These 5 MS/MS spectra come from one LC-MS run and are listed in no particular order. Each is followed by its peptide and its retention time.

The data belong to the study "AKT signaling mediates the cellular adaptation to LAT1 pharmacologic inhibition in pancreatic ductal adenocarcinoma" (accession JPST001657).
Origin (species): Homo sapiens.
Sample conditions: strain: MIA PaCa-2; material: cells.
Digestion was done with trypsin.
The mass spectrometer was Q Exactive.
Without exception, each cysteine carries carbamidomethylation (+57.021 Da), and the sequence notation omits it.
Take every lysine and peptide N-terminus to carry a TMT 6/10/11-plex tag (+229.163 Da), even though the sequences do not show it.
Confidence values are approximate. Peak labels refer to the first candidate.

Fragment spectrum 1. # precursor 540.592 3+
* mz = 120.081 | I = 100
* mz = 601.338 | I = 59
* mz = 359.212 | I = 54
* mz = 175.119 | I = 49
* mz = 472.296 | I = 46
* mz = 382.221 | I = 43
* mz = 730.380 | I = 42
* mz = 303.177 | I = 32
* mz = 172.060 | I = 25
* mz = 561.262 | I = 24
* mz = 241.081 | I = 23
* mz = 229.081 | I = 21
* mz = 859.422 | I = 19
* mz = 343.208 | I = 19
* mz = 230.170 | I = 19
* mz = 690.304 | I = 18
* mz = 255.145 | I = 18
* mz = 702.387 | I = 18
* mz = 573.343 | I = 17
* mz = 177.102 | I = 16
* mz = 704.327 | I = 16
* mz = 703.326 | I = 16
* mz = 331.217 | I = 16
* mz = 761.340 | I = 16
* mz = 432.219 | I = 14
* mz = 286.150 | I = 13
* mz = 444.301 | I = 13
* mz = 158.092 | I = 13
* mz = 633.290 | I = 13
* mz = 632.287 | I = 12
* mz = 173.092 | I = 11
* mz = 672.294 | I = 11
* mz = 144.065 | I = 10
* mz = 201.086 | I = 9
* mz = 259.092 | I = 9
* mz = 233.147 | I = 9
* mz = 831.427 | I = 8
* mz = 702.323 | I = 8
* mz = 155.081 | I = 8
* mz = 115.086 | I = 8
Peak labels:
m/z 175.119: y1
m/z 303.177: y2
m/z 432.219: y3
m/z 561.262: y4
m/z 690.304: y5
m/z 761.340: y6
m/z 359.212: b1
m/z 472.296: b2
m/z 601.338: b3
m/z 730.380: b4
m/z 859.422: b5
m/z 158.092: y1-NH3
m/z 286.150: y2-NH3
m/z 672.294: y5-H2O
m/z 331.217: a1
m/z 444.301: a2
m/z 573.343: a3
m/z 702.387: a4
m/z 831.427: a5
m/z 173.092: int EA-CO
m/z 201.086: int EA
m/z 241.081: int EE-H2O
m/z 259.092: int EE
m/z 230.170: cleaved tag
Match: ELEEEAEEEQR (firm)
tR = 66.7 min

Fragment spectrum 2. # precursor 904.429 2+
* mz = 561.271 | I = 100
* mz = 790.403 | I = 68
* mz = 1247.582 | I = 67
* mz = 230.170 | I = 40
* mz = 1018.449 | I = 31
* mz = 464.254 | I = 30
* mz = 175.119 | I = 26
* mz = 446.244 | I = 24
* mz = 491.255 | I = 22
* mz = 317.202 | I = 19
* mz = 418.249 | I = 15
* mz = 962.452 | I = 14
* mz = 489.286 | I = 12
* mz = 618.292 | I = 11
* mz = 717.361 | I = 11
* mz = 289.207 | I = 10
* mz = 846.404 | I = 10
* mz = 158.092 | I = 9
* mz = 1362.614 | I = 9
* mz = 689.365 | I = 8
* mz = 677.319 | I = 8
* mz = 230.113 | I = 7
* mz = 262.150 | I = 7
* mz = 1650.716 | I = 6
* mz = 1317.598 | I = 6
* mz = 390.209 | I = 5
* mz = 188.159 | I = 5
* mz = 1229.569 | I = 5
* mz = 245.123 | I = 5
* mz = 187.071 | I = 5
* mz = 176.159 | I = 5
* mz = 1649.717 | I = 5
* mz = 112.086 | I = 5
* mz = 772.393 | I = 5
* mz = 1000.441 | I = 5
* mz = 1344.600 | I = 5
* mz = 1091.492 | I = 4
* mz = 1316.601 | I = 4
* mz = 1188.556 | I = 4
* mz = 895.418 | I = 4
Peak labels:
m/z 175.119: y1
m/z 262.150: y2
m/z 390.209: y3
m/z 491.255: y4
m/z 677.319: y6
m/z 790.403: y7
m/z 962.452: y9
m/z 1091.492: y10
m/z 1247.582: y12
m/z 1362.614: y13
m/z 317.202: b1
m/z 446.244: b2
m/z 561.271: b3
m/z 618.292: b4
m/z 717.361: b5
m/z 846.404: b6
m/z 1018.449: b8
m/z 1188.556: b10
m/z 1317.598: b11
m/z 158.092: y1-NH3
m/z 245.123: y2-NH3
m/z 772.393: y7-H2O
m/z 1229.569: y12-H2O
m/z 1344.600: y13-H2O
m/z 1000.441: b8-H2O
m/z 289.207: a1
m/z 418.249: a2
m/z 689.365: a5
m/z 895.418: precursor-H2O²⁺
m/z 187.071: int EG
m/z 230.113: int TQ
m/z 112.086: immonium R-NH3
m/z 230.170: cleaved tag
Match: SEDGVEGDLGETQSR (firm)
tR = 64.7 min

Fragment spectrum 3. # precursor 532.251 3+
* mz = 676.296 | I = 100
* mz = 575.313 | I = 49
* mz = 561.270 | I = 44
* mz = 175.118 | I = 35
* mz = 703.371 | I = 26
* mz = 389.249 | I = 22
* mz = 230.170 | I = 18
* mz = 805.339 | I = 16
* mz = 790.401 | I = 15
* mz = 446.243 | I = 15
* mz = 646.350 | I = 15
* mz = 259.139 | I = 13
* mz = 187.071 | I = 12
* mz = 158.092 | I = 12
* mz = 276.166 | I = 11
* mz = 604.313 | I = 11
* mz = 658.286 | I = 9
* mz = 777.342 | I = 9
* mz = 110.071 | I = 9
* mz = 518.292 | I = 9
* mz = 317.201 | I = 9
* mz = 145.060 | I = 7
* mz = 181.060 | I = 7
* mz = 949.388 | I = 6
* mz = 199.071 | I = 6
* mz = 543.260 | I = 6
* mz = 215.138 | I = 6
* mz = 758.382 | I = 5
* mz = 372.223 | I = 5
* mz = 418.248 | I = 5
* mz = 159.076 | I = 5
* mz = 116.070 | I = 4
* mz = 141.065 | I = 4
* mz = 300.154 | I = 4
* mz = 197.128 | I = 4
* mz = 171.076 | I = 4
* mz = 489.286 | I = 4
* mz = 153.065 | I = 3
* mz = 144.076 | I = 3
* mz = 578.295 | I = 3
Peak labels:
m/z 175.118: y1
m/z 276.166: y2
m/z 389.249: y3
m/z 518.292: y4
m/z 575.313: y5
m/z 646.350: y6
m/z 703.371: y7
m/z 790.401: y8
m/z 317.201: b1
m/z 446.243: b2
m/z 561.270: b3
m/z 676.296: b4
m/z 805.339: b5
m/z 949.388: b7
m/z 158.092: y1-NH3
m/z 259.139: y2-NH3
m/z 372.223: y3-NH3
m/z 543.260: b3-H2O
m/z 658.286: b4-H2O
m/z 418.248: a2
m/z 777.342: a5
m/z 145.060: int SG
m/z 159.076: int GE-CO
m/z 187.071: int GE
m/z 197.128: int LT-H2O
m/z 215.138: int LT
m/z 300.154: int GEL
m/z 230.170: cleaved tag
Match: SEDDESGAGELTR (firm)
tR = 54.8 min

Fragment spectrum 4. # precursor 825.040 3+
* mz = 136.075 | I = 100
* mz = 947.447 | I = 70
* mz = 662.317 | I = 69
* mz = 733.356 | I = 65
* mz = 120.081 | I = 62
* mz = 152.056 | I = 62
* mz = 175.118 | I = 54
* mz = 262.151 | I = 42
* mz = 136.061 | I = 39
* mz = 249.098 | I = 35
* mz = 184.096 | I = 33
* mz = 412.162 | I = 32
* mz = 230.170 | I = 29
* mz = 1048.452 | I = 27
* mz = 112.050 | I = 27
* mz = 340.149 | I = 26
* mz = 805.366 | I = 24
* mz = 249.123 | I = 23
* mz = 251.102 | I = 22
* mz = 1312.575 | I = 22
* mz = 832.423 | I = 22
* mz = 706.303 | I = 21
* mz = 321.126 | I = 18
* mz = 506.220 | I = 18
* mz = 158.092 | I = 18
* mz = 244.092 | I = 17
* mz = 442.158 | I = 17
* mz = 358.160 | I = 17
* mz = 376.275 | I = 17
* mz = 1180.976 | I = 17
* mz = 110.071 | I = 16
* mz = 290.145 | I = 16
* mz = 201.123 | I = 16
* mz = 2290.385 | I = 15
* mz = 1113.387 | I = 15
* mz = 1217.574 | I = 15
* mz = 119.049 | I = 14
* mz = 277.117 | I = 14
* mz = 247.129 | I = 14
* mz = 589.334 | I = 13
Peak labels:
m/z 175.118: y1
m/z 262.151: y2
m/z 506.220: y4
m/z 706.303: y6
m/z 805.366: y7
m/z 1048.452: y9
m/z 662.317: b4
m/z 733.356: b5
m/z 832.423: b6
m/z 947.447: b7
m/z 1312.575: b10
m/z 158.092: y1-NH3
m/z 244.092: int NE
m/z 251.102: int YS
m/z 136.075: immonium Y
m/z 230.170: cleaved tag
Match: STEDAVDYSDINEVAEDESR (firm)
tR = 98.8 min

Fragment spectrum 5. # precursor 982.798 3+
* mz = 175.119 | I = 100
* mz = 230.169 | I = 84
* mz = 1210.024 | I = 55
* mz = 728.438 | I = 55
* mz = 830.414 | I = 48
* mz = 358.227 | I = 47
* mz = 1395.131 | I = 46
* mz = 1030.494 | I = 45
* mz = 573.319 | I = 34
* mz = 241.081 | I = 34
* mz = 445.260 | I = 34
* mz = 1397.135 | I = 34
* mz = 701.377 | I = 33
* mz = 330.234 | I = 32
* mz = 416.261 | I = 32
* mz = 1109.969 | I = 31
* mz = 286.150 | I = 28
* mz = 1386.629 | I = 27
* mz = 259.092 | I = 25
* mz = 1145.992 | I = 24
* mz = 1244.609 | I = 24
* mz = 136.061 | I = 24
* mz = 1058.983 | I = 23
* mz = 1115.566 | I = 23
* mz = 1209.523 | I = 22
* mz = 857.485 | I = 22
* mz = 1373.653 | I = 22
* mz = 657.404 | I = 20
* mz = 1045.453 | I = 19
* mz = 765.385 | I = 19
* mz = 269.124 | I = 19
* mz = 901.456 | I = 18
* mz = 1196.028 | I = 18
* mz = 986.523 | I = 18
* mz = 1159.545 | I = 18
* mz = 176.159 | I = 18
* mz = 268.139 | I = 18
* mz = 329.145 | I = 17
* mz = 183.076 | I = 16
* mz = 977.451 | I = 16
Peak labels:
m/z 175.119: y1
m/z 416.261: y3
m/z 657.404: y5
m/z 728.438: y6
m/z 857.485: y7
m/z 986.523: y8
m/z 1115.566: y9
m/z 1244.609: y10
m/z 1373.653: y11
m/z 765.385: y12²⁺
m/z 1058.983: y17²⁺
m/z 358.227: b1
m/z 445.260: b2
m/z 573.319: b3
m/z 701.377: b4
m/z 830.414: b5
m/z 901.456: b6
m/z 1030.494: b7
m/z 1159.545: b8
m/z 1045.453: b15²⁺
m/z 1109.969: b16²⁺
m/z 1209.523: b18²⁺
m/z 1386.629: b21²⁺
m/z 286.150: y2-NH3
m/z 330.234: a1
m/z 241.081: int EE-H2O
m/z 259.092: int EE
m/z 329.145: int QEA
m/z 230.169: cleaved tag
m/z 1210.024: b18²⁺ M+1
Match: QSQQEAEEEEREEEEEAQIIQR (firm)
tR = 89.1 min